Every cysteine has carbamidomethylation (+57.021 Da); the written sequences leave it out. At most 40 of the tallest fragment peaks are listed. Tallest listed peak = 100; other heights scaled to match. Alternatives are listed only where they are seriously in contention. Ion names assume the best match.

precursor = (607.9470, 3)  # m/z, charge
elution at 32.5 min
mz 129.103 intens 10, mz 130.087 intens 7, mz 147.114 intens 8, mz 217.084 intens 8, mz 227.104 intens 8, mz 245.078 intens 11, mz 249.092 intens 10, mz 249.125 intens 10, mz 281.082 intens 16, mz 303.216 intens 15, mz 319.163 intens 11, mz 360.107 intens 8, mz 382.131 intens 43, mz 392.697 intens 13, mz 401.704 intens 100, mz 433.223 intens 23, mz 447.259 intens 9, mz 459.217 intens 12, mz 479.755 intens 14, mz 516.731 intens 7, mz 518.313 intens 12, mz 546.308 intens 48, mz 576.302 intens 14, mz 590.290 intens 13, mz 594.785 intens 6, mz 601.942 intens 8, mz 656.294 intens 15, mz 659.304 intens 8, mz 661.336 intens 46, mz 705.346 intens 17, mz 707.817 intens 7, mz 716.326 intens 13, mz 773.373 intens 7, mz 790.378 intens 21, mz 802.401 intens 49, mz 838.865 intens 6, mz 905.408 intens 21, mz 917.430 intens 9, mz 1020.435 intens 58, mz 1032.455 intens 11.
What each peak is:
- 147.114: y1 +K
- 319.163: y3 +GD
- 447.259: y4 +K
- 576.302: y5 +E
- 705.346: y6 +E
- 802.401: y7 +P
- 401.704: y7++
- 917.430: y8 +D
- 459.217: y8++
- 1032.455: y9 +D
- 516.731: y9++
- 433.223: b3 +REF
- 546.308: b4 +L
- 661.336: b5 +N[Deamidated]
- 790.378: b6 +E
- 905.408: b7 +D
- 1020.435: b8 +D
- 129.103: y1-H2O
- 130.087: y1-NH3
- 392.697: y7-H2O++
- 518.313: a4
- 601.942: parent-H2O+++
- 217.084: N[Deamidated]E-CO internal
- 227.104: PE internal
- 245.078: N[Deamidated]E internal
- 360.107: N[Deamidated]ED internal
- 656.294: PEEKGD internal
Suggested sequence: REFLN[Deamidated]EDDPEEKGDK [secure]
Modified residues: deamidation on N5
Precursor error: +7.0 ppm
Cleavages seen: 11 of 14
Species: Homo sapiens
Measured neutral mass: 1820.819 Da
Order taken from the database: R1-F3, G13-D14

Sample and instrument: Sample source (organism): Homo sapiens. Enzyme used for proteolysis: trypsin. Fragmented using HCD.